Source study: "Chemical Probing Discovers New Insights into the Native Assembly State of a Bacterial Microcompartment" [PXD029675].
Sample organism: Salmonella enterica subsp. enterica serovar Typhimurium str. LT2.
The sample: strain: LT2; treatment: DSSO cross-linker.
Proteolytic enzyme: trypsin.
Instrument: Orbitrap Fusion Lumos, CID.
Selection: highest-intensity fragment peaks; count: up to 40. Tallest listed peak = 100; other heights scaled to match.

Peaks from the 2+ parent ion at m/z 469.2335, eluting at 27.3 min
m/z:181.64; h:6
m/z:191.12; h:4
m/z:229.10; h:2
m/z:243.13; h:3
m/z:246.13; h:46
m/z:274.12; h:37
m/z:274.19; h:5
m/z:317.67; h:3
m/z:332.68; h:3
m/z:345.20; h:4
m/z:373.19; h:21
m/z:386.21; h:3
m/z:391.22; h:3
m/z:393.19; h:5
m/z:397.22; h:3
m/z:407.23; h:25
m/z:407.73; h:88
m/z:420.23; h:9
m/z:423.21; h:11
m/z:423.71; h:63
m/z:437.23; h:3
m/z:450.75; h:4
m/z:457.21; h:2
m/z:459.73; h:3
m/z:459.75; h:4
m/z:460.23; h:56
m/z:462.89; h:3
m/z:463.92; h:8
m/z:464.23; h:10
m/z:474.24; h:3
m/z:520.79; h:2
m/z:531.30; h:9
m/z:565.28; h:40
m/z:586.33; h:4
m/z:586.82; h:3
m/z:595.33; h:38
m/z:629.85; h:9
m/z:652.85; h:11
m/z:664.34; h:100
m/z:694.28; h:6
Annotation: [(393.19, "y3"), (464.23, "y4"), (565.28, "y5"), (664.34, "y6"), (332.68, "y6^2+"), (274.12, "b2"), (373.19, "b3"), (474.24, "b4"), (246.13, "a2"), (345.20, "a3"), (437.23, "prec-CH4SO^2+"), (460.23, "prec-H2O^2+")]
Candidate: C[Carbamidomethyl]IVTAM[Oxidation]AR
Reliability: confident
Mods: carbamidomethylation on C1 and oxidation on M6
Share of listed intensity explained: 50%
Precursor neutral mass: 936.452 Da
Residues the ladder does not order: C1-I2, M6-R8